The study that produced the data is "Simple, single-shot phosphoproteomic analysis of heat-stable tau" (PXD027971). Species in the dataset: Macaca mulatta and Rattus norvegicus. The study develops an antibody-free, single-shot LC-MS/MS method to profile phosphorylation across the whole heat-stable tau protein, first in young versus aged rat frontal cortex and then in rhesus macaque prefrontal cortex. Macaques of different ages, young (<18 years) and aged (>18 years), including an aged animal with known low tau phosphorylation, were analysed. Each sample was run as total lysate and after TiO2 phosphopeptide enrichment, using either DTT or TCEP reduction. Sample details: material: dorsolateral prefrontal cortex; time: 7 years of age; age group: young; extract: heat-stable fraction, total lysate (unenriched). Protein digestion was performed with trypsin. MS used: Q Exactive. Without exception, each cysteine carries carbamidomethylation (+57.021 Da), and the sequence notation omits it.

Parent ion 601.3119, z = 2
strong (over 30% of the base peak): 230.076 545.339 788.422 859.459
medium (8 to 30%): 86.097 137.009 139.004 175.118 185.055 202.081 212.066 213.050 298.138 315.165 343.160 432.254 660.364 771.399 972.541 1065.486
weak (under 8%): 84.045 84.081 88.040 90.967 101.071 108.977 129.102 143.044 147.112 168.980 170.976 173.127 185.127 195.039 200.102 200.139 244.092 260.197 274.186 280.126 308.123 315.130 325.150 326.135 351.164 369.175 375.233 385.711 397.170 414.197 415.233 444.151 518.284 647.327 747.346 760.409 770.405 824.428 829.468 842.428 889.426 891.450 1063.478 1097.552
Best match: DNLAQDLGTVR 0.99
Modified residues: none; Elemental formula: C49H84N16O19; Calculated mass: 1200.6099 Da; Precursor error: -0.5 ppm; From protein: Glial fibrillary acidic protein (GFAP, A0A1D5QDR4); Location: 142-152; Neutral mass: 1200.609 Da
Annotated peaks:
ion	m/z
imm(Q-NH3)	84.045
imm(L/I)	86.097
a1	88.040
imm(Q)	101.071
y1	175.118
int. LA	185.127
int. AQ	200.102
a2	202.081
b2-H2O	212.066
b2-NH3	213.050
b2	230.076
int. QD	244.092
y2	274.186
int. AQD	315.130
a3	315.165
b3-H2O	325.150
b3-NH3	326.135
b3	343.160
y3	375.233
y7-H2O^2	385.711
b4-NH3	397.170
b4	414.197
y4	432.254
y5	545.339
y6	660.364
y7-H2O	770.405
y7-NH3	771.399
y7	788.422
y8-NH3	842.428
y8	859.459
y9	972.541